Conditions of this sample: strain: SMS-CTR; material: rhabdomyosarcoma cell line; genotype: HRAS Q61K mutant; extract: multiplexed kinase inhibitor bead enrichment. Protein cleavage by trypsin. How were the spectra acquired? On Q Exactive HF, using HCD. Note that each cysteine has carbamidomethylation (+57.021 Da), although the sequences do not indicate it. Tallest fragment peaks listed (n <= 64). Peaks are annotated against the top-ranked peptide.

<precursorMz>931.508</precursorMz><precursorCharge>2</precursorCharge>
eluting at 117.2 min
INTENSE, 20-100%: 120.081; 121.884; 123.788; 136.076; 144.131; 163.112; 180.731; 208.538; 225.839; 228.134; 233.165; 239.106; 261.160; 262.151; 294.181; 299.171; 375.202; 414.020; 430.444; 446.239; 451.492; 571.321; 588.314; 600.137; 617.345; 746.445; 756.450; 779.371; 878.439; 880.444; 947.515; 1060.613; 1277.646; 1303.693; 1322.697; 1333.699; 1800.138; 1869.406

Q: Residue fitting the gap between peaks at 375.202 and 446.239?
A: The gap comes to 71.037. The residue that fits is alanine (A), residue mass 71.037.

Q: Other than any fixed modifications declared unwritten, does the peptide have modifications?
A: No modifications to list.

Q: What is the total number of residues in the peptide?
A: It contains 16 residues.

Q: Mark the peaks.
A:
  294.181 y2
  746.445 y6
  947.515 y8
  1060.613 y9
  1303.693 y11
  261.160 b2
  375.202 b3
  446.239 b4
  233.165 a2
  299.171 int INA
  120.081 immonium F

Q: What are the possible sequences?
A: {"FINALDQLSNPELLFK": 0.99}